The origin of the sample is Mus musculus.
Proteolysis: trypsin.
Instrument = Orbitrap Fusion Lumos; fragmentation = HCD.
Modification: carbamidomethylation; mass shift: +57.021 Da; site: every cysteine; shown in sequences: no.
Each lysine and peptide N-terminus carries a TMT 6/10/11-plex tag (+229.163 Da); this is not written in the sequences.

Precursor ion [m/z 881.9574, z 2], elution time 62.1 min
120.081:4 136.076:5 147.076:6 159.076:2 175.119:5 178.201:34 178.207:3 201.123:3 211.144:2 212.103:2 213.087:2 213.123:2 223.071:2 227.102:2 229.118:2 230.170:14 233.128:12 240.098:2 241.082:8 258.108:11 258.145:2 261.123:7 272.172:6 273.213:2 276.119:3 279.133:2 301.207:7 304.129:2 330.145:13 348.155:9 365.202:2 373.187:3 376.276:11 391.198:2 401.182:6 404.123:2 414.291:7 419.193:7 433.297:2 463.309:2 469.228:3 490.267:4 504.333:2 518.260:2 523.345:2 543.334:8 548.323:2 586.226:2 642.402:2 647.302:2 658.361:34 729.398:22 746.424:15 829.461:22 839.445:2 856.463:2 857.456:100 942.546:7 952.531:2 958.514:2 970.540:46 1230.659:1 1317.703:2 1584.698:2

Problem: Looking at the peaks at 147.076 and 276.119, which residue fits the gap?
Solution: Observed 129.043, residue mass 129.043, matched to glutamate (E).

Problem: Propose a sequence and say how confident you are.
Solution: {"ALEDAQIPYSAVEQ": "very high"}

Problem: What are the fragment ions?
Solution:
* 136.08 = imm(Y)
* 147.08 = y1
* 159.08 = int(SA)
* 201.12 = int(VE-CO)
* 211.14 = int(IP)
* 229.12 = int(VE)
* 230.17 = cleaved tag
* 233.13 = int(PY-CO)
* 258.11 = y2-H2O
* 258.15 = int(SAV)
* 261.12 = int(PY)
* 273.21 = a1
* 276.12 = y2
* 301.21 = b1
* 330.15 = int(PYS-H2O)
* 348.16 = int(PYS)
* 414.29 = b2
* 419.19 = int(PYSA)
* 518.26 = int(PYSAV)
* 543.33 = b3
* 647.30 = int(PYSAVE)
* 658.36 = b4
* 729.40 = b5
* 829.46 = a6
* 839.45 = b6-H2O
* 857.46 = b6
* 942.55 = a7
* 952.53 = b7-H2O
* 970.54 = b7
* 1230.66 = b9